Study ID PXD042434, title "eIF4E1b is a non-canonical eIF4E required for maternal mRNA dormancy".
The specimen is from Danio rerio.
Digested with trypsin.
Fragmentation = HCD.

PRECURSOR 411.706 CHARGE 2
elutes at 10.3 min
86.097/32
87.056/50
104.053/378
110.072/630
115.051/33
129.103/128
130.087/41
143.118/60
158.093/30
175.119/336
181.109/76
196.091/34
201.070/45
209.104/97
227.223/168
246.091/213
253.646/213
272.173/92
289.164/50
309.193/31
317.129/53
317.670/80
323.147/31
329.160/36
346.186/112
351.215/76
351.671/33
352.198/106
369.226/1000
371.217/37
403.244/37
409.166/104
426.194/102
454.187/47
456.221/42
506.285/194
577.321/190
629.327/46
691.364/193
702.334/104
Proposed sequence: MNAHPPR
Confidence: 99%
Alternatives: none in contention
Modified residues: none
Chemical formula: C34H55N13O9S
Monoisotopic mass: 821.3966 Da
Share of listed intensity explained: 80%
Bonds covered: 6 of 6
Protein match: Gelsolin (gsna, A0A8M9P366)
Position in protein: 618-624
Organism: Danio rerio
Precursor neutral mass: 821.397 Da
Order not fixed by the main ion series: none
Identified fragments: 175.119 = y1 +R, 272.173 = y2 +P, 369.226 = y3 +P, 506.285 = y4 +H, 253.646 = y4^2+, 577.321 = y5 +A, 289.164 = y5^2+, 691.364 = y6 +N, 346.186 = y6^2+, 246.091 = b2 +MN, 317.129 = b3 +A, 454.187 = b4 +H, 158.093 = y1-NH3, 351.215 = y3-H2O, 352.198 = y3-NH3, 426.194 = a4, 181.109 = AH-CO internal, 209.104 = AH internal, 323.147 = NAH internal, 87.056 = N immonium, 104.053 = M immonium, 110.072 = H immonium